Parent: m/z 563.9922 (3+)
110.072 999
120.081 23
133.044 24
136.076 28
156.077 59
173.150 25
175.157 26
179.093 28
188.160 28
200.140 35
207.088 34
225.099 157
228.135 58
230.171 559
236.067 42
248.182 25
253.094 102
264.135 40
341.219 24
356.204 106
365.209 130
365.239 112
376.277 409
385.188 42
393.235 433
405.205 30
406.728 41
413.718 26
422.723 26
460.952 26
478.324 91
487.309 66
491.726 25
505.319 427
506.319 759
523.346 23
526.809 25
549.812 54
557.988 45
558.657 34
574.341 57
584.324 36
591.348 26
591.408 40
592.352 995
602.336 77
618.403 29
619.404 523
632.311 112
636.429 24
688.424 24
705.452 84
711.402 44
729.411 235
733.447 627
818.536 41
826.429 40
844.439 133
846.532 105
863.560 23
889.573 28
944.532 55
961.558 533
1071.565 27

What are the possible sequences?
{"[TMT6plex]-YLLNLN[Deamidated]HSEK[TMT6plex]": "99%"}

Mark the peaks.
immonium H at 110.072, immonium Y at 136.076, int. LN-CO at 200.140, int. HS-H2O at 207.088, int. HS at 225.099, int. LN at 228.135, intact tag at 230.171, int. N[Deamidated]H at 253.094, int. LLN at 341.219, y4-H2O++ at 356.204, y4++ at 365.209, a1 at 365.239, y1 at 376.277, b1 at 393.235, y5-H2O++ at 413.718, y5++ at 422.723, a2 at 478.324, y2-H2O at 487.309, y2 at 505.319, b2 at 506.319, b7++ at 549.812, parent-H2O+++ at 557.988, y3-H2O at 574.341, b8-H2O++ at 584.324, a3 at 591.408, y3 at 592.352, b3 at 619.404, a4 at 705.452, y4-H2O at 711.402, y4 at 729.411, b4 at 733.447, a5 at 818.536, y5-H2O at 826.429, y5 at 844.439, b5 at 846.532, b6-NH3 at 944.532, b6 at 961.558, y7 at 1071.565